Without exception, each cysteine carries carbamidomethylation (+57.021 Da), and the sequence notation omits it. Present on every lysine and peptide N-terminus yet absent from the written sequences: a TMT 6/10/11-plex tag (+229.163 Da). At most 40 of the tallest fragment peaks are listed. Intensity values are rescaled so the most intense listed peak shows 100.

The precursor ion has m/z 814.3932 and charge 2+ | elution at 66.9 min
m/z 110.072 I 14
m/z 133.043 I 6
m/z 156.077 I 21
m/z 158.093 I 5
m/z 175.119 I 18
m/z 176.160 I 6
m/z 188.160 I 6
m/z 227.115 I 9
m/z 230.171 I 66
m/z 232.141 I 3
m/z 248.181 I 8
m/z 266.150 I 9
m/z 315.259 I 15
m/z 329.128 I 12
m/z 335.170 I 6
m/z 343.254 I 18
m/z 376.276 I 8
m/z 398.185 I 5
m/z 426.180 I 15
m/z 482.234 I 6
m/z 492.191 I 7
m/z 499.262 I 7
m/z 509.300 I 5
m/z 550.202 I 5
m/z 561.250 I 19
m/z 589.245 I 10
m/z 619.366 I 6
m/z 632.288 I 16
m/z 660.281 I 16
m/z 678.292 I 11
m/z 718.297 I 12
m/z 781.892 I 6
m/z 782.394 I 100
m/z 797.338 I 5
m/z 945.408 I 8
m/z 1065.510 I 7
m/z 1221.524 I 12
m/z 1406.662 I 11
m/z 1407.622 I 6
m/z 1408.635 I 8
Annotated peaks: 175.119: y1 | 343.254: b1 | 619.366: b3 | 1065.510: b7 | 158.093: y1-17 | 499.262: y5-64 | 1221.524: y11-64 | 315.259: a1 | 782.394: precursor-64(2+) | 133.043: imm C(cam) | 230.171: tag ion
Peptide matches:
1. IFEQSCAPGSM[+15.9949]R, probability 0.75
2. IFEQSCAP[+15.9949]GSMR, probability 0.15
From protein: Serotransferrin (TF, A0ABI7XZV6); Species: Felis catus

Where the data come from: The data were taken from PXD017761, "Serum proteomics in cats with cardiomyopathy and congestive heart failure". In terms of species, the sample is from Felis catus. Sample conditions: material: serum. The protease here was trypsin. Data acquired on Q Exactive.